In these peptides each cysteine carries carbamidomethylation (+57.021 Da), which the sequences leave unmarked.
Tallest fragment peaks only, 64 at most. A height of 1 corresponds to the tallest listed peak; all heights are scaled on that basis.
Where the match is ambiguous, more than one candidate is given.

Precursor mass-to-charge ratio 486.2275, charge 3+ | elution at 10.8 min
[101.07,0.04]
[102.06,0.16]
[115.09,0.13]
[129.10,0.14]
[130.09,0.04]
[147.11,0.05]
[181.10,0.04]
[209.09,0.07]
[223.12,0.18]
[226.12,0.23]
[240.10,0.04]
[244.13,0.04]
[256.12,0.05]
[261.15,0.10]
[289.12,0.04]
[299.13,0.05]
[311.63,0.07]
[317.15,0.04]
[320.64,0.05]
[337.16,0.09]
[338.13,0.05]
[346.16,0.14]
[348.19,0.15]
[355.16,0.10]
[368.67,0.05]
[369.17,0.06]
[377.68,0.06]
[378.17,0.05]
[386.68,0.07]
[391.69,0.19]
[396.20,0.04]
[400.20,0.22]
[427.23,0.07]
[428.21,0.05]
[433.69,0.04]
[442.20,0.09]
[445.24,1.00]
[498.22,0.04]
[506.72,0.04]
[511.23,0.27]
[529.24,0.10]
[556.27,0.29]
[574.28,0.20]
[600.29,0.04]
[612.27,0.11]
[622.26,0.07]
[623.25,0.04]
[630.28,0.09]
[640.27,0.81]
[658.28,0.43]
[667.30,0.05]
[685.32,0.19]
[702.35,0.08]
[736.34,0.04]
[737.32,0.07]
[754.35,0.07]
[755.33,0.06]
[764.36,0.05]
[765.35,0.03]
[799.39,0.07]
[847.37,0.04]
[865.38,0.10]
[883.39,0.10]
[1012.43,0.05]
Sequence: EQRDEPQEPSNK
Confidence in the match: high, 99%
Molecular formula: C58H93N19O25 | Monoisotopic mass: 1455.6590 Da | Precursor error: +1.1 ppm | Bond coverage: 9 of 11 | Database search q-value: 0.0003 | Neutral mass: 1455.661 Da | Peptide ends: one end was not made by the enzyme | Residues the ladder does not order: E1-Q2, R3-D4
Ion assignments:
101.07 → immonium Q
102.06 → a1
129.10 → y1-H2O
130.09 → y1-NH3
147.11 → y1
223.12 → y4++
226.12 → PQ internal
240.10 → b2-H2O
244.13 → y2-NH3
256.12 → b4-H2O++
261.15 → y2
299.13 → PSN internal
320.64 → b5-H2O++
337.16 → EPQ-H2O internal
348.19 → y3
355.16 → EPQ internal
369.17 → b6-H2O++
378.17 → b6++
391.69 → y7-NH3++
396.20 → b3-H2O
400.20 → y7++
427.23 → y4-H2O
428.21 → y4-NH3
433.69 → b7-NH3++
442.20 → b7++
445.24 → y4
506.72 → b8++
511.23 → b4-H2O
529.24 → b4
556.27 → y5-H2O
574.28 → y5
600.29 → y10++
630.28 → a5
640.27 → b5-H2O
658.28 → b5
685.32 → y6-NH3
702.35 → y6
737.32 → b6-H2O
755.33 → b6
799.39 → y7
865.38 → b7-H2O
883.39 → b7
1012.43 → b8

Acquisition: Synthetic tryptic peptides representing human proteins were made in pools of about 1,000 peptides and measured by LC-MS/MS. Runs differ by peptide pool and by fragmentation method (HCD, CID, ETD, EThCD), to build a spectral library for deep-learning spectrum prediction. MS instrument: Orbitrap Fusion ETD | fragmentation: HCD. These are synthetic peptides, not a digest.